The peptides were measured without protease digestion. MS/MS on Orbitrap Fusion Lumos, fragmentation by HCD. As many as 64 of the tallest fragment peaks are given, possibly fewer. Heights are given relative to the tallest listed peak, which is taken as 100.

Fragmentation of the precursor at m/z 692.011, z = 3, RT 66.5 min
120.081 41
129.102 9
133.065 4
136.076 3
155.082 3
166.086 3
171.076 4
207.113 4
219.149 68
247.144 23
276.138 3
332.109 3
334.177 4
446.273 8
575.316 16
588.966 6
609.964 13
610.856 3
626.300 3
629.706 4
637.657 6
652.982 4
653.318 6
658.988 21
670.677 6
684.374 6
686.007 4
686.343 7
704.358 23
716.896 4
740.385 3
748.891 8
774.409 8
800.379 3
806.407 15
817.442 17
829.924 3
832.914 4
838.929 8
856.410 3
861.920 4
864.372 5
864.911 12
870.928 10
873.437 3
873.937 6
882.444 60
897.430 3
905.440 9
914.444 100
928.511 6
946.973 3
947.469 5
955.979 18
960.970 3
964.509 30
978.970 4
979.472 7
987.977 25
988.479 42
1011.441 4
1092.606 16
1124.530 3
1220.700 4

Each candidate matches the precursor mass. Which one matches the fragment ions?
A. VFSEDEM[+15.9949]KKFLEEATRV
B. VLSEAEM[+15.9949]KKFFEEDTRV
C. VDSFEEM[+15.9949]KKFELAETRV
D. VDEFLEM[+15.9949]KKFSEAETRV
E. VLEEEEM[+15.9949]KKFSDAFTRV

Best fit: A
b and y ion matches: 17 for A, 2 for B, 10 for C, 4 for D and 2 for E.

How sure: secure, 99%
Explained peaks: 446.273 (y4), 575.316 (y5), 704.358 (y6), 817.442 (y7), 964.509 (y8), 1092.606 (y9), 1220.700 (y10), 610.856 (y10++), 684.374 (y11++), 748.891 (y12++), 806.407 (y13++), 870.928 (y14++), 914.444 (y15++), 609.964 (y15+++), 987.977 (y16++), 658.988 (y16+++), 247.144 (b2), 334.177 (b3), 978.970 (b16++), 716.896 (y12-CH4SO++), 740.385 (y12-NH3++), 774.409 (y13-CH4SO++), 838.929 (y14-CH4SO++), 861.920 (y14-H2O++), 882.444 (y15-CH4SO++), 905.440 (y15-H2O++), 955.979 (y16-CH4SO++), 979.472 (y16-NH3++), 219.149 (a2), 670.677 (p-CH4SO+++), 686.007 (p-H2O+++), 276.138 (M[+15.9949]K internal), 332.109 (SED internal), 120.081 (imm F), 686.343 (p-H2O+++ 13C), 988.479 (y16++ 13C)